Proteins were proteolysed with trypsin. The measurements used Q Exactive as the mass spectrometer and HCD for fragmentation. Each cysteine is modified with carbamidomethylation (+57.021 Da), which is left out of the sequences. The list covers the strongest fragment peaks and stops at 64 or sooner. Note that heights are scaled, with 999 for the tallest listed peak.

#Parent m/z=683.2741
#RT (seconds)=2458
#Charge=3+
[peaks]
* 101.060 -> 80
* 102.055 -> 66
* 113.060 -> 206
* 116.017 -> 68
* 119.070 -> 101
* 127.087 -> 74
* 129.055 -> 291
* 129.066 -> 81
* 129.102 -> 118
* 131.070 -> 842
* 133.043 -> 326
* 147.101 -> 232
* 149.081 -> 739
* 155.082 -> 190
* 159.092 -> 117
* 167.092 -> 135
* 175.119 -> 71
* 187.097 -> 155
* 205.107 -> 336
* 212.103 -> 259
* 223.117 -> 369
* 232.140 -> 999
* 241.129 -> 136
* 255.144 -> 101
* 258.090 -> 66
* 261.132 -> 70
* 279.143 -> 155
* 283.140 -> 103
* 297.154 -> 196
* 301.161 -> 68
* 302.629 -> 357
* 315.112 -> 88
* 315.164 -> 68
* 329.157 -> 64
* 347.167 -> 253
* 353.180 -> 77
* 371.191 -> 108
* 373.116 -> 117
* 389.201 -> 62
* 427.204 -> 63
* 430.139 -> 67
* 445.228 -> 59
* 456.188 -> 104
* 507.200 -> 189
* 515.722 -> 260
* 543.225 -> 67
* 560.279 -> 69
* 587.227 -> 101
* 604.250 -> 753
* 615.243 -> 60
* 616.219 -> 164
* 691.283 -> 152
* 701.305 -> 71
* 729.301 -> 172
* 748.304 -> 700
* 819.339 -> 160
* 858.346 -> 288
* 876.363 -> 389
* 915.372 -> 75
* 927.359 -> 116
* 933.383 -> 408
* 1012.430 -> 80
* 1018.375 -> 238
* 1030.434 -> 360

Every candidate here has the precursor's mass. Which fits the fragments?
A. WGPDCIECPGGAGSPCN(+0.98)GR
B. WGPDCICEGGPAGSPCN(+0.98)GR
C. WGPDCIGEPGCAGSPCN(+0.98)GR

Answer: A

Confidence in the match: 99%
Fragment matches:
y2	232.140
y5	604.250
y7	748.304
y10	933.383
y9	876.363
y11	1030.434
y5^2	302.629
Imm-C(cam)	133.043
b7	858.346
y11^2	515.722
int PGG	212.103
y3	347.167
b8	1018.375
int GP	155.082
y4	507.200
b6	729.301
b5	616.219
y8	819.339
y6	691.283
Imm-W	159.092
int PDC	373.116
b4	456.188
int PGGA	283.140
y5-NH3	587.227
int CPG	315.112
int GA	129.066
y11-H2O	1012.430
y10-H2O	915.372
int GP-CO	127.087
a6	701.305
y1	175.119
int GPDC	430.139
int CP	258.090
Imm-E	102.055
y3-H2O	329.157
int PDCIE	615.243